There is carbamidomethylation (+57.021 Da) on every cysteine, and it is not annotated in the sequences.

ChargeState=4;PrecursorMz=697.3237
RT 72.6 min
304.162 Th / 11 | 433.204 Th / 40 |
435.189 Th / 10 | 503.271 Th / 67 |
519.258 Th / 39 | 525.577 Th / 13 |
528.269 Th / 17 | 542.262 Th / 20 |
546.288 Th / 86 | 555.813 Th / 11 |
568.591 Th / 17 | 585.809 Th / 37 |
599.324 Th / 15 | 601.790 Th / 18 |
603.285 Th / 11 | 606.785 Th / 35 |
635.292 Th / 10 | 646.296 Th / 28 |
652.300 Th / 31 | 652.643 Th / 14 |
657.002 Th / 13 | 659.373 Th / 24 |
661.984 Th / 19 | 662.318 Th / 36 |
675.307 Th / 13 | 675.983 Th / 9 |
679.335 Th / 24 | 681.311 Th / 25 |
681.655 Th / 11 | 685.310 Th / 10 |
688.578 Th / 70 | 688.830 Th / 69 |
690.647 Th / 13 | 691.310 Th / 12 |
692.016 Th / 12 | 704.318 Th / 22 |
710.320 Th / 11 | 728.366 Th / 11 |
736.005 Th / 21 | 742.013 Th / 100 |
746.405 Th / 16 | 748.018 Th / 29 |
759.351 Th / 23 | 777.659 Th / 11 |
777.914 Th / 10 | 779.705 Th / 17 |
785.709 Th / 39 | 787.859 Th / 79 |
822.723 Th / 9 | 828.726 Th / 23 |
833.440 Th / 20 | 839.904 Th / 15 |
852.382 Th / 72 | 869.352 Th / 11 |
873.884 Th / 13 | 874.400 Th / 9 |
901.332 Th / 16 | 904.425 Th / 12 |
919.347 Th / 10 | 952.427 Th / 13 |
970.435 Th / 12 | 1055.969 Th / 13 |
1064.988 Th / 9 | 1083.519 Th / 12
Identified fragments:
599.324,y11²⁺
679.335,y12²⁺
759.351,y13²⁺
787.859,y14²⁺
525.577,y14³⁺
852.382,y15²⁺
568.591,y15³⁺
970.435,b9
1083.519,b10
542.262,b10²⁺
606.785,b11²⁺
635.292,b12²⁺
710.320,b6-H2O
952.427,b9-H2O
First choice: EGYHQLNAGIEGCCSGIQEPPRASR
Estimated probability: 90%
Mods: only the fixed ones
Molecular formula: C114H180N38O40S2
Calculated monoisotopic mass: 2785.2660 Da
Precursor error: -0.1 ppm
Explained intensity: 23%
Bonds covered: 6 of 24
Organism: Mus musculus
Order not shown by the fragments: E1-G9, S15-R25

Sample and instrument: The sample was taken from Mus musculus. Sample details: run type: fraction series; strain: C57BL/6; material: hippocampus; extract: synaptosome fraction; treatment: DSSO cross-linking; fraction: SCX fraction 18. Protease for the digest: trypsin. The spectra come from LTQ Orbitrap Elite, and fragmentation was by CID.